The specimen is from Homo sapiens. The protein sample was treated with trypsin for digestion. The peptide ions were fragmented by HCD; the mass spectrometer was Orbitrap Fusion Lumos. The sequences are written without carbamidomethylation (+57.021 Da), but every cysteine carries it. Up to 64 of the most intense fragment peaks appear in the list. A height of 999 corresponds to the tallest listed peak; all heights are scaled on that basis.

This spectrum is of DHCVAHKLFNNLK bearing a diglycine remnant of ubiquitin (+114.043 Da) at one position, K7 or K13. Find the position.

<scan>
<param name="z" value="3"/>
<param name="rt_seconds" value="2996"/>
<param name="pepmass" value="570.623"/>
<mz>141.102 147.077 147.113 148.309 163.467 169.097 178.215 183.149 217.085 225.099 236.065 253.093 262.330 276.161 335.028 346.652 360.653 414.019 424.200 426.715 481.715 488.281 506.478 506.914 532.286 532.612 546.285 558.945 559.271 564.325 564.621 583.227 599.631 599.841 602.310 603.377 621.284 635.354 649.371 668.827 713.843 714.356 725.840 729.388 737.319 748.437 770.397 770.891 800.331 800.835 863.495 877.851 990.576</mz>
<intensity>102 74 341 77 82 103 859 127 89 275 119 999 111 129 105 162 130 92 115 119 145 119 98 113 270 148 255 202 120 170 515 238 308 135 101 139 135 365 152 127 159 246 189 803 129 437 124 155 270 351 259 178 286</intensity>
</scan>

The modification must be on K7, not on K13, to fit y1 at 147.113, y5 at 635.354 and y6 at 748.437. Result: site K7, DHCVAHK[+114.0429]LFNNLK.

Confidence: 99%
Annotation:
| m/z | ion |
|---|---|
| 147.113 | y1 |
| 225.099 | a2 |
| 253.093 | b2 |
| 360.653 | b6^2 |
| 481.715 | b7^2 |
| 488.281 | y4 |
| 564.325 | y8^2 |
| 564.621 | prec-18^3 |
| 583.227 | b5 |
| 599.841 | y9^2 |
| 635.354 | y5 |
| 649.371 | y10^2 |
| 668.827 | b10^2 |
| 725.840 | b11^2 |
| 729.388 | y11^2 |
| 748.437 | y6 |
| 990.576 | y7 |